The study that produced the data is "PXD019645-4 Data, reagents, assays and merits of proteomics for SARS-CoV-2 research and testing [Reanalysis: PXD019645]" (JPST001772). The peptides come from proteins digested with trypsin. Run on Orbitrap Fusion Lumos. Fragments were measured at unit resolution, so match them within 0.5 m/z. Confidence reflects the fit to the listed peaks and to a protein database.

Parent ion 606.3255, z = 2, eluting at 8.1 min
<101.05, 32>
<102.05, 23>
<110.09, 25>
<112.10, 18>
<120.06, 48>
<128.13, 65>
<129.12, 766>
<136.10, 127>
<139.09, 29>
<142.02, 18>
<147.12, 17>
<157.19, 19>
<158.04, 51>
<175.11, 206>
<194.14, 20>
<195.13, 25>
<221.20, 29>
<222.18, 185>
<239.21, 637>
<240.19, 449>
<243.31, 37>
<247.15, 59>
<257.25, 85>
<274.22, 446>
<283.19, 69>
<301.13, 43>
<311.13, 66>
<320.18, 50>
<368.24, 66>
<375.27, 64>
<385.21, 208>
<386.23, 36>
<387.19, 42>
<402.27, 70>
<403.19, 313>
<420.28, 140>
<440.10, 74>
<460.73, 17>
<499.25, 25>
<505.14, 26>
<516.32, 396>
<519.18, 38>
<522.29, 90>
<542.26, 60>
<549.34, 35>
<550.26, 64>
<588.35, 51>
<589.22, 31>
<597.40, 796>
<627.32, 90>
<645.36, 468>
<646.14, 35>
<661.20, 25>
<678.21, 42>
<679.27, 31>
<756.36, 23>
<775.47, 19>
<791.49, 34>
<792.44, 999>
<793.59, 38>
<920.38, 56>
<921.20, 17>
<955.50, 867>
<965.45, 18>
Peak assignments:
| m/z | ion |
|---|---|
| 175.11 | y1 |
| 274.22 | y2 |
| 403.19 | y3 |
| 516.32 | y4 |
| 645.36 | y5 |
| 792.44 | y6 |
| 955.50 | y7 |
| 542.26 | y8^2 |
| 257.25 | b2 |
| 420.28 | b3 |
| 158.04 | y1-NH3 |
| 385.21 | y3-H2O |
| 499.25 | y4-NH3 |
| 627.32 | y5-H2O |
| 239.21 | b2-H2O |
| 402.27 | b3-H2O |
| 549.34 | b4-H2O |
| 550.26 | b4-NH3 |
| 791.49 | b6-H2O |
| 920.38 | b7-H2O |
| 101.05 | a1 |
| 597.40 | prec-H2O^2 |
| 120.06 | immonium F |
| 136.10 | immonium Y |
| 793.59 | y6 M+1 |
| 921.20 | b7-H2O M+1 |
Leading candidate: QKYFELEVR (99%)
Mods: none | Chemical formula: C56H86N14O16 | Precursor error: +1.5 ppm | Bond coverage: 8 of 8 | Measured neutral mass: 1210.636 Da